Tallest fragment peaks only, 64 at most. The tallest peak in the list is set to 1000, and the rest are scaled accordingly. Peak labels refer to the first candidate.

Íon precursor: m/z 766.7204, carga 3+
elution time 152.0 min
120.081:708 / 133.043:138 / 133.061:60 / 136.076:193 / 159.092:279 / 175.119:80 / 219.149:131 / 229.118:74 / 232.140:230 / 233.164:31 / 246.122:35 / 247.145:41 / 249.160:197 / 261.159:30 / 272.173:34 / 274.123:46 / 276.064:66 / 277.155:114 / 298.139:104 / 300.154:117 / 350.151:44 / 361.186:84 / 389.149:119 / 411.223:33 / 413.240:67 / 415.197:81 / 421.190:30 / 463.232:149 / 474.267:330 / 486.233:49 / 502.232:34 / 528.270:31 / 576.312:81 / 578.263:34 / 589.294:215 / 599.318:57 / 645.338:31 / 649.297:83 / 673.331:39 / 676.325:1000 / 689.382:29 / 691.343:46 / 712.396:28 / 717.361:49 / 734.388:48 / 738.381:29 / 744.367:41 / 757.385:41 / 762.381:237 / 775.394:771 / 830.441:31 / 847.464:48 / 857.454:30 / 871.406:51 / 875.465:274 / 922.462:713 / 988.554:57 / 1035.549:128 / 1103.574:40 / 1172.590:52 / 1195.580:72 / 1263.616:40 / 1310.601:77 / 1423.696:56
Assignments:
* 175.12 = y1
* 232.14 = y2
* 361.19 = y3
* 474.27 = y4
* 589.29 = y5
* 676.33 = y6
* 775.39 = y7
* 922.46 = y8
* 1035.55 = y9
* 1195.58 = y10
* 1310.60 = y11
* 1423.70 = y12
* 277.16 = b2
* 463.23 = b3
* 576.31 = b4
* 691.34 = b5
* 762.38 = b6
* 875.47 = b7
* 988.55 = b8
* 1103.57 = b9
* 1263.62 = b10
* 757.39 = y7-H2O
* 673.33 = b5-H2O
* 744.37 = b6-H2O
* 857.45 = b7-H2O
* 249.16 = a2
* 734.39 = a6
* 847.46 = a7
* 219.15 = int FV-CO
* 229.12 = int LD
* 233.16 = int LF-CO
* 247.15 = int FV
* 261.16 = int LF
* 274.12 = int C(cam)L
* 276.06 = int DC(cam)
* 300.15 = int LDA
* 350.15 = int YW
* 389.15 = int LDC(cam)
* 413.24 = int LDAI
* 415.20 = int WLD
* 421.19 = int C(cam)LF
* 486.23 = int WLDA
* 502.23 = int ILDC(cam)
* 578.26 = int YWLD
* 120.08 = F immonium
* 133.04 = C(cam) immonium
* 136.08 = Y immonium
* 159.09 = W immonium
Putative peptide: LYWLDAILDC(cam)LFVSDLEGR - 99%
Calculated mass: 2297.1402 Da | Intensity explained: 91% | Bond coverage: 17 of 18 | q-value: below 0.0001 | Source protein: Low-density lipoprotein receptor-related protein 2 (Lrp2, A2ARV4) | Residues: 3286-3304 | Species: Mus musculus | Order not fixed by the main ion series: L1-Y2

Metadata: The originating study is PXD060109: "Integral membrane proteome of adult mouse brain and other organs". Sample species: Mus musculus. The peptides come from proteins digested with trypsin.